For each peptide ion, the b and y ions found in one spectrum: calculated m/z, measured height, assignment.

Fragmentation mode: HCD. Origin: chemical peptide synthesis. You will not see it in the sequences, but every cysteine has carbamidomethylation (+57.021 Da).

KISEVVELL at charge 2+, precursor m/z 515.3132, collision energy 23
[132.102,44] [y1]
[242.186,1] [b2]
[245.186,28] [y2]
[328.703,3] [b6(2+)]
[374.229,5] [y3]
[393.224,15] [b7(2+)]
[449.766,8] [b8(2+)]
[458.261,2] [b4]
[473.297,2] [y4]
[557.329,12] [b5]
[656.398,22] [b6]
[785.440,100] [b7]
[898.524,62] [b8]

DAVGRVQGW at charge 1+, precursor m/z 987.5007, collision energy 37
[187.071,33] [b2]
[205.097,15] [y1]
[262.119,6] [y2]
[286.140,35] [b3]
[343.161,10] [b4]
[390.177,7] [y3]
[499.262,41] [b5]
[598.331,5] [b6]
[645.347,6] [y5]
[702.368,7] [y6]
[726.389,5] [b7]
[801.437,100] [y7]
[872.474,85] [y8]

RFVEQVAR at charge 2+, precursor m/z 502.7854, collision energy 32
[175.119,100] [y1]
[246.156,5] [y2]
[266.648,3] [b4(2+)]
[304.177,4] [b2]
[330.677,9] [b5(2+)]
[345.224,4] [y3]
[380.211,4] [b6(2+)]
[403.245,7] [b3]
[415.730,2] [b7(2+)]
[473.283,42] [y4]
[532.288,35] [b4]
[602.326,17] [y5]
[660.346,46] [b5]
[701.394,33] [y6]
[759.415,37] [b6]
[830.452,52] [b7]
[848.462,70] [y7]

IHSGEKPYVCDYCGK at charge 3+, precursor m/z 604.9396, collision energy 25
[147.113,1] [y1]
[204.134,2] [y2]
[251.150,29] [b2]
[338.182,3] [b3]
[364.165,1] [y3]
[401.647,2] [y6(2+)]
[456.732,2] [b8(2+)]
[506.267,3] [b9(2+)]
[524.246,1] [b5]
[527.228,4] [y4]
[581.239,6] [y9(2+)]
[586.282,1] [b10(2+)]
[642.255,2] [y5]
[643.795,3] [b11(2+)]
[645.286,3] [y10(2+)]
[652.341,1] [b6]
[725.327,1] [b12(2+)]
[738.318,9] [y12(2+)]
[781.834,100] [y13(2+)]
[802.286,7] [y6]
[805.342,1] [b13(2+)]
[833.853,1] [b14(2+)]
[850.364,5] [y14(2+)]
[901.354,4] [y7]
[912.457,1] [b8]
[1064.418,1] [y8]
[1161.470,11] [y9]

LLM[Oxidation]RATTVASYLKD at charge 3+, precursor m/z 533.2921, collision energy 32
[134.045,8] [y1]
[227.175,28] [b2]
[262.140,98] [y2]
[265.660,3] [b4(2+)]
[269.647,1] [y4(2+)]
[301.178,3] [b5(2+)]
[313.163,4] [y5(2+)]
[351.702,8] [b6(2+)]
[375.224,41] [y3]
[402.226,12] [b7(2+)]
[451.760,6] [b8(2+)]
[487.279,4] [b9(2+)]
[530.312,6] [b4]
[530.795,3] [b10(2+)]
[538.287,26] [y4]
[601.349,8] [b5]
[612.833,4] [y11(2+)]
[625.319,70] [y5]
[686.350,83] [y12(2+)]
[696.356,100] [y6]
[702.397,20] [b6]
[742.893,41] [y13(2+)]
[795.425,20] [y7]
[803.444,69] [b7]
[896.472,11] [y8]
[902.513,17] [b8]
[973.550,3] [b9]
[1060.582,7] [b10]
[1223.645,9] [b11]
[1224.658,4] [y11]

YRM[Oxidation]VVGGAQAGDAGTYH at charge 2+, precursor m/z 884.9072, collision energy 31
[156.077,100] [y1]
[319.140,33] [y2]
[320.172,4] [b2]
[420.188,6] [y3]
[477.209,10] [y4]
[489.745,2] [b9(2+)]
[548.246,26] [y5]
[566.276,2] [b4]
[611.288,4] [b12(2+)]
[646.806,1] [b13(2+)]
[663.273,3] [y6]
[665.344,8] [b5]
[675.317,2] [b14(2+)]
[720.295,7] [y7]
[791.332,5] [y8]
[850.424,4] [b8]
[978.483,4] [b9]
[1047.449,2] [y11]
[1049.520,3] [b10]
[1104.470,6] [y12]
[1106.541,2] [b11]
[1203.539,2] [y13]
[1221.568,8] [b12]
[1292.605,3] [b13]
[1349.627,3] [b14]
[1450.674,4] [b15]
[1613.738,4] [b16]